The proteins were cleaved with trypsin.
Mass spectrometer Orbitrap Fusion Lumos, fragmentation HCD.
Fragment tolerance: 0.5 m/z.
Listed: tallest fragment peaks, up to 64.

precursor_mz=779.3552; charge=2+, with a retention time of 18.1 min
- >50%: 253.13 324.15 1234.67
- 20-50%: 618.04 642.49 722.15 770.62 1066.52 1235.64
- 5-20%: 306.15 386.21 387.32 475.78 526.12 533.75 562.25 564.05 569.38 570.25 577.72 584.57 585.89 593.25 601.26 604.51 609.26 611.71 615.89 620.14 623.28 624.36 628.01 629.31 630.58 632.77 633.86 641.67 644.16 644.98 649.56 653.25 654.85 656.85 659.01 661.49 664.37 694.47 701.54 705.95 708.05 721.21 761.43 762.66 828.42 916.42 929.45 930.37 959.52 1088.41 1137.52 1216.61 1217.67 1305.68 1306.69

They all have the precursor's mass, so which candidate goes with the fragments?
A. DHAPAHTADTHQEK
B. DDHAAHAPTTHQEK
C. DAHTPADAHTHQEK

A fits best. Per candidate, the matched b and y ions number 19 for A, 7 for B and 11 for C.

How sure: high, 99%
Interpreted peaks:
253.13	b(2)
306.15	b(3)-H2O
324.15	b(3)
386.21	y(3)-H2O
533.75	y(9)++
569.38	y(10)++
601.26	a(6)
618.04	y(11)++
624.36	y(5)-H2O
629.31	b(6)
642.49	y(5)
722.15	y(13)++
770.62	p-H2O++
828.42	y(7)
916.42	b(9)
929.45	y(8)
930.37	y(8) M+1
1066.52	y(9)
1137.52	y(10)
1216.61	y(11)-H2O
1217.67	y(11)-H2O M+1
1234.67	y(11)
1235.64	y(11) M+1
1305.68	y(12)
1306.69	y(12) M+1